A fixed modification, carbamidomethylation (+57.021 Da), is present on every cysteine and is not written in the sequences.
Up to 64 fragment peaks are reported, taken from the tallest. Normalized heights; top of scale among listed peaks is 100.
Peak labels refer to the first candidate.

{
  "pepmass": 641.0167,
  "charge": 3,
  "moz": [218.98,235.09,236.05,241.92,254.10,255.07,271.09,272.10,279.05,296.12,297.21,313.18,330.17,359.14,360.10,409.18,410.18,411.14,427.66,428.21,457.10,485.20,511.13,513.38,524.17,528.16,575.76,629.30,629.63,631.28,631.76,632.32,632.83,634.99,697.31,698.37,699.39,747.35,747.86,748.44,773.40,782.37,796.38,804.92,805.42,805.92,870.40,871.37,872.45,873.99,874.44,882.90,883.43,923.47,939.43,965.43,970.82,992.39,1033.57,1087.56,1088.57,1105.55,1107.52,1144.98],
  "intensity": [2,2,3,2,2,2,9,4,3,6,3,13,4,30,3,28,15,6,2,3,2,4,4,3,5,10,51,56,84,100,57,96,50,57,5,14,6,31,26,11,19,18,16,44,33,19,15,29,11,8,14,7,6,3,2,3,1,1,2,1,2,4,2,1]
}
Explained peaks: precursor-H2O^3+ = 634.99; y14^2+ = 804.92; y13^2+ = 747.35; y3 = 359.14; b13-NH3^2+ or b13-H2O^2+ = 773.40; b13^2+ = 782.37; y14-NH3^2+ or y14-H2O^2+ = 796.38; y6 = 698.37; b2 = 313.18; b15^2+ or y15-H2O^2+ = 873.99; y15^2+ = 882.90; y6 isotope = 699.39; b2-NH3 = 296.12; y3 isotope = 360.10; b3 = 428.21; y2-H2O = 254.10; b8 = 939.43
Call: RRDTEAPLQRPLESPR, 0.99
Mods: none
Molecular formula: C80H137N29O26
Theoretical neutral mass: 1920.0290 Da
Cleavages seen: 6 of 15
Residues the ladder does not order: T4-L8, Q9-R10, P11-E13, S14-R16

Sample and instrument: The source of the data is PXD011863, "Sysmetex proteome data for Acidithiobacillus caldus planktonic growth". This sample is of Acidithiobacillus caldus origin. The sample: material: planktonic cells. The sample was digested using trypsin. Which instrument? LTQ Orbitrap Elite. Fragment m/z values are accurate only to about 0.5.